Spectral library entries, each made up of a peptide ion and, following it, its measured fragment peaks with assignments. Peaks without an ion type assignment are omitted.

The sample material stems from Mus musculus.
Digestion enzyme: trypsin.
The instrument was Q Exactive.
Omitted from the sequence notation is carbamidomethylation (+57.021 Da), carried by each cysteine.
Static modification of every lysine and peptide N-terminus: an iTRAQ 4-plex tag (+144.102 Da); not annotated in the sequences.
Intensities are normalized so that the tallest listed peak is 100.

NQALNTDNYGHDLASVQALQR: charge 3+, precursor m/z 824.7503
101.071 | 9 [imm. Q]; 110.072 | 100 [imm. H]; 136.076 | 49 [imm. Y]
145.109 | 15 [cleaved tag]; 158.092 | 2 [y1-NH3]; 167.093 | 13 [internal GH-CO]
175.119 | 33 [y1]; 195.088 | 10 [internal GH]; 200.103 | 7 [internal QA]
216.098 | 7 [internal NT]; 228.135 | 5 [internal LN]; 231.159 | 6 [a1]
253.093 | 24 [internal HD]; 259.153 | 18 [b1]; 286.151 | 10 [y2-NH3]
303.177 | 9 [y2]; 310.115 | 16 [internal GHD]; 315.166 | 3 [internal SVQ]
331.126 | 5 [internal NTD]; 359.217 | 5 [a2]; 386.204 | 5 [internal ASVQ]
387.212 | 26 [b2]; 399.235 | 3 [y3-NH3]; 416.263 | 8 [y3]
430.252 | 6 [a3]; 458.249 | 51 [b3]; 473.178 | 6 [internal YGHD]
487.300 | 11 [y4]; 543.339 | 3 [a4]; 571.333 | 31 [b4]
615.358 | 16 [y5]; 685.376 | 20 [b5]; 686.822 | 3 [b11 2+]
714.428 | 9 [y6]; 735.335 | 3 [b12-H2O 2+]; 735.824 | 6 [b12-NH3 2+]
744.335 | 15 [b12 2+]; 801.458 | 32 [y7]; 870.904 | 3 [b15-H2O 2+]
871.406 | 6 [b15-NH3 2+]; 872.495 | 41 [y8]; 901.452 | 13 [b7]
985.579 | 43 [y9]; 1015.493 | 12 [b8]; 1100.606 | 41 [y10]
1218.551 | 3 [b10-NH3]; 1235.574 | 7 [b10]; 1237.664 | 9 [y11]
1294.688 | 12 [y12]
Estimated confidence: 99%

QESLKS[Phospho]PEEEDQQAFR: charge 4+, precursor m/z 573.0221
101.071 | 38 [imm. Q]; 102.055 | 48 [imm. E]; 120.081 | 41 [imm. F]
145.109 | 32 [cleaved tag]; 158.092 | 26 [y1-NH3]; 175.119 | 92 [y1]
241.082 | 16 [internal EE-H2O]; 244.093 | 12 [internal DQ]; 259.093 | 10 [internal EE]
273.169 | 21 [b1]; 305.161 | 24 [y2-NH3]; 322.187 | 53 [y2]
393.225 | 100 [y3]; 402.213 | 13 [b2]; 437.767 | 25 [b5 2+]
471.232 | 19 [b3-H2O]; 472.276 | 73 [b6-H3PO4 2+]; 489.243 | 27 [b3]
503.271 | 11 [y4-H2O]; 504.255 | 26 [y4-NH3]; 520.804 | 25 [b7-H3PO4 2+]
521.281 | 56 [y4]; 585.325 | 58 [b8-H3PO4 2+]; 632.315 | 46 [y5-NH3]
649.341 | 23 [y5]; 649.845 | 38 [b9-H3PO4 2+]; 714.365 | 16 [b10-H3PO4 2+]
764.369 | 12 [y6]; 771.879 | 27 [b11-H3PO4 2+]
Estimated confidence: 98%